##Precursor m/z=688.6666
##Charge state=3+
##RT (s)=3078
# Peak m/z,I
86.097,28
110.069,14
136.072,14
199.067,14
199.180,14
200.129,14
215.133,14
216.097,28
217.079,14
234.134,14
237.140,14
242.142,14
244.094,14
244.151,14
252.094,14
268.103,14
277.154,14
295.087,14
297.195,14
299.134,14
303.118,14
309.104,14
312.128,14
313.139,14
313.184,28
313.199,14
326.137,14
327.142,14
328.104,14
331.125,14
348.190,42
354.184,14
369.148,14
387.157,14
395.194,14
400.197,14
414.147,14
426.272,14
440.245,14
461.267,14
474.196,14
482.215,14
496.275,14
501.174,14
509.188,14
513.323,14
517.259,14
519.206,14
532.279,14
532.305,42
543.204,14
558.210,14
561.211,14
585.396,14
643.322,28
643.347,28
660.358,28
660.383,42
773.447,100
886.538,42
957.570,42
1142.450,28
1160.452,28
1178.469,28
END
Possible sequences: {"ESNTSEENTDAIIQAINSK": 0.99}
Error: +6.0 ppm
Intensity explained: 38%
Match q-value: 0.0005
Source protein: Flagellar hook-associated protein 2 (fliD, A0AAE7TSF8)
Protein positions: 351-369
Observed mass: 2062.978 Da
Fragment ions: 86.097 imm. L/I, 217.079 b2, 313.184 internal IQA, 331.125 b3, 348.190 y3, 426.272 internal AIIQ, 461.267 y4, 519.206 b5, 532.305 y5, 643.347 y6-NH3, 660.358 y6, 773.447 y7, 886.538 y8, 957.570 y9, 1160.452 b11-H2O

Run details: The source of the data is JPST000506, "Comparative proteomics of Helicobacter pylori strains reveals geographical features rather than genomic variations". Sample details: organism: Helicobacter pylori. Proteolysis was carried out with trypsin.